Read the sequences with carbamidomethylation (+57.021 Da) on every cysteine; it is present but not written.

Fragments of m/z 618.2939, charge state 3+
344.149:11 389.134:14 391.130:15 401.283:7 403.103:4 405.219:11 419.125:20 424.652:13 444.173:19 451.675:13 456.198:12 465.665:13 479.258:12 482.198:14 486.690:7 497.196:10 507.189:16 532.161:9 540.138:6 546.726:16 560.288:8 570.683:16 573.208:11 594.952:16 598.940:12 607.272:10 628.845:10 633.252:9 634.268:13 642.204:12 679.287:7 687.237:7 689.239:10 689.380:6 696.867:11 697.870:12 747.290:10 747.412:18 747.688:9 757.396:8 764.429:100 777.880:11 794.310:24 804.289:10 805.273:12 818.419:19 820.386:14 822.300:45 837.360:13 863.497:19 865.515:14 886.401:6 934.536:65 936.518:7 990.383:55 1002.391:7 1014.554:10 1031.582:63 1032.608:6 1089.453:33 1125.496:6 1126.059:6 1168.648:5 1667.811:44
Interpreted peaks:
- 401.283: y3 +ILR
- 764.429: y6 +FSE
- 863.497: y7 +V
- 934.536: y8 +A
- 1031.582: y9 +P
- 1168.648: y10 +H
- 696.867: y12^2 +HS
- 822.300: b7
- 990.383: b9 +PA
- 1089.453: b10 +V
- 747.412: y6-17
- 1014.554: y9-17
- 804.289: b7-18
- 805.273: b7-17
- 486.690: b9-18^2
Putative peptide: ADNCHSHPAVFSEILR, 90%
Molecular formula: C79H121N25O25S
Calculated mass: 1851.8686 Da
Mass error: -4.7 ppm
Backbone bonds with an ion: 7 of 15
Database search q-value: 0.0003
Taxon: Mus musculus

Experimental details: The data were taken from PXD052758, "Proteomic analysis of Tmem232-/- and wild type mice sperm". The sample is from Mus musculus. Experimental condition: material: sperm from caudal epididymis; time: 8 weeks old; multiplexed genotypes: Tmem232 knockout and wild type. Protein digestion was performed with trypsin. These spectra were measured on timsTOF Pro. Multiply charged fragments may be listed at their singly charged m/z, since the data were charge-deconvoluted.